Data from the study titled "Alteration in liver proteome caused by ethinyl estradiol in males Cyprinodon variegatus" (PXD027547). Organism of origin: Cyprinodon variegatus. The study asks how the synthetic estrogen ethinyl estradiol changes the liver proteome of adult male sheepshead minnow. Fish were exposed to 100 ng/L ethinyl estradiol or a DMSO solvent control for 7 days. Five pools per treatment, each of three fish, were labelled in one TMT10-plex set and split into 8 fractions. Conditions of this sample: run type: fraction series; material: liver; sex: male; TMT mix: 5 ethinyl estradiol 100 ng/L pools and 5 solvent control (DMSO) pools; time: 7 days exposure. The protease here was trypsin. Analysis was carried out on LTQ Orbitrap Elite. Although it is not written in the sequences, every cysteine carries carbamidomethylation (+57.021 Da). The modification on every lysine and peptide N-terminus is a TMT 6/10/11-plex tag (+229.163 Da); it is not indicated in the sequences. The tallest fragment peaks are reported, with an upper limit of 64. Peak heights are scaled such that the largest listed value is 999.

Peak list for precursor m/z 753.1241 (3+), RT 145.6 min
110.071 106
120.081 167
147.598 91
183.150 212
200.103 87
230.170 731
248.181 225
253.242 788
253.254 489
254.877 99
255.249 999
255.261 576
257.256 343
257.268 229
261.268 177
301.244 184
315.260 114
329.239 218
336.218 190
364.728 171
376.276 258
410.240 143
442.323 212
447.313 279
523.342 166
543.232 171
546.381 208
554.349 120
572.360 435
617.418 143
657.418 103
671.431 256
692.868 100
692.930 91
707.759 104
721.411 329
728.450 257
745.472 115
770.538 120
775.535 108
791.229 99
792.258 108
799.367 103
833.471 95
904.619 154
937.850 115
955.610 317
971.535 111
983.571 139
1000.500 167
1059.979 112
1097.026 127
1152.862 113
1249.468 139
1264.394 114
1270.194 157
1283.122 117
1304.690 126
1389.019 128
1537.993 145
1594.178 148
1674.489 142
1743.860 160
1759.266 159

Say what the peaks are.
376.276 (y1) | 447.313 (y2) | 546.381 (y3) | 617.418 (y4) | 745.472 (y5) | 955.610 (y7) | 572.360 (b4) | 671.431 (b5) | 728.450 (b6) | 364.728 (y5-NH3++) | 554.349 (b4-H2O) | 971.535 (b9-H2O) | 410.240 (internal PIQA) | 230.170 (cleaved tag)

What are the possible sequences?
AISAVGSSSLSIPIQAVAK (prob. 99%)

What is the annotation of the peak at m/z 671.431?
The m/z 671.431 peak is b5, meaning the first 5 residues (AISAV), charge 1+.